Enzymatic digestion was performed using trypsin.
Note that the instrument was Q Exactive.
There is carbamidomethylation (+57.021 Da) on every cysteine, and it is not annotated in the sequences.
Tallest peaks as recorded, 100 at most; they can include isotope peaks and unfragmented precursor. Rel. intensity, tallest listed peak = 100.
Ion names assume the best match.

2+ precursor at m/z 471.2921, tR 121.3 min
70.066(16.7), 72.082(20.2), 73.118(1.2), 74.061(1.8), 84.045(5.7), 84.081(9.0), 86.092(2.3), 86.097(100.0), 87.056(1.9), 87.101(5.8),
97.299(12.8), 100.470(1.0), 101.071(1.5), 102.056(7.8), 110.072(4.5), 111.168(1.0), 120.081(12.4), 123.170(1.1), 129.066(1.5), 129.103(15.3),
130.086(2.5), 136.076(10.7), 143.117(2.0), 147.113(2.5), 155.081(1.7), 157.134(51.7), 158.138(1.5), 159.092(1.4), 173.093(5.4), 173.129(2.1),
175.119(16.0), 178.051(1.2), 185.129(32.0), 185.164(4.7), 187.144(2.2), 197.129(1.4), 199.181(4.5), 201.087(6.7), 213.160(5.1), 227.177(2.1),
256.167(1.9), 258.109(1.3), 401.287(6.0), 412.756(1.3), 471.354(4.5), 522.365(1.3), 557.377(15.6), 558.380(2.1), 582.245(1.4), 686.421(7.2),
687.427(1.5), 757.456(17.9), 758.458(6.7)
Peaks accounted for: y1 (175.119), y3 (401.287), y5 (557.377), y6 (686.421), y7 (757.456), b2 (185.129), b3 (256.167), a2 (157.134), int. AE-CO (173.093), int. VL-CO (185.164), int. LL-CO (199.181), int. AE (201.087), int. VL (213.160), int. LL (227.177), int. AEG (258.109), Imm-V (72.082), Imm-E-H2O (84.045), Imm-L/I (86.097), Imm-E (102.056), Imm-L/I+i (87.101), a2+i (158.138), y5+i (558.380), y6+i (687.427), y7+i (758.458)
Possible sequences: {"ALAEGVLLR": "65%"}